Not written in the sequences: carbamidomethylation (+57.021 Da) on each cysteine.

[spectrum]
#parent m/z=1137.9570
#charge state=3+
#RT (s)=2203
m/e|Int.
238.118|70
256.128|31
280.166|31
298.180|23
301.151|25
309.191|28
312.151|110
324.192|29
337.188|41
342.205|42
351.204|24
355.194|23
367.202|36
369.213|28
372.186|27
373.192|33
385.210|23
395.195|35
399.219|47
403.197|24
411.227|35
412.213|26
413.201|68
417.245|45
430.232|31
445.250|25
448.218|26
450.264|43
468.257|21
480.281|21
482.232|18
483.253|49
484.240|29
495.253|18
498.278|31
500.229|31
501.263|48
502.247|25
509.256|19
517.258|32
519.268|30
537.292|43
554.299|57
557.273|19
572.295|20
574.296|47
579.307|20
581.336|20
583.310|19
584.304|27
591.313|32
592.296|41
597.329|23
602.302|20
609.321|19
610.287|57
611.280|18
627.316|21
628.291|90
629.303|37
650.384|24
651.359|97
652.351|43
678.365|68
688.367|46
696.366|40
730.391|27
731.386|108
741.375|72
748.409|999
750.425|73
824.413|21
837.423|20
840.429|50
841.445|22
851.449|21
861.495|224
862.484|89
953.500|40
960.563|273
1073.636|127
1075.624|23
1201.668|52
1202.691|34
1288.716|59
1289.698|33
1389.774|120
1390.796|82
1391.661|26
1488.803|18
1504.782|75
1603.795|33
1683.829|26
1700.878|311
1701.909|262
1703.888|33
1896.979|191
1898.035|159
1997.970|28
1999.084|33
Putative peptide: DLLGPTVSLTQAAFTPVPVDTSQIVLPPHLER
Confidence in the match: fairly confident, 90%
Mods: none; Molecular formula: C155H251N39O47; Theoretical neutral mass: 3410.8450 Da; Mass error: +1.2 ppm; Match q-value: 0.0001; Stretches of unproven order: D1-L3, P5-T6, V7-V19, S22-Q23, L30-R32
What each peak is: GPT-H2O internal 238.118; GPT internal 256.128; TQA internal 301.151; b3-H2O 324.192; b3 342.205; GPTV internal 355.194; LGPT internal 369.213; TQAA internal 372.186; PTVS internal 385.210; b4 399.219; PVDT internal 413.201; y3 417.245; SLTQ internal 430.232; y4 554.299; PPHLE internal 574.296; b6-H2O 579.307; b6 597.329; PVPVDT internal 609.321; PVDTSQ internal 628.291; y5 651.359; y6-H2O 730.391; y6-NH3 731.386; y6 748.409; y7 861.495; y8 960.563; y9 1073.636; y11 1288.716; y12 1389.774; y13 1504.782

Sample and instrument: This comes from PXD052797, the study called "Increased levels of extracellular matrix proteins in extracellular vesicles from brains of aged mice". Taxon: Mus musculus. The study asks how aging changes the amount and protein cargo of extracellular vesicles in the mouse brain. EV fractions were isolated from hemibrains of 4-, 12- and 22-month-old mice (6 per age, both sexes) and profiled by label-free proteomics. Sample conditions: strain: C57BL/6J; material: brain extracellular vesicles. Cleaved with trypsin. Instrument = Q Exactive HF.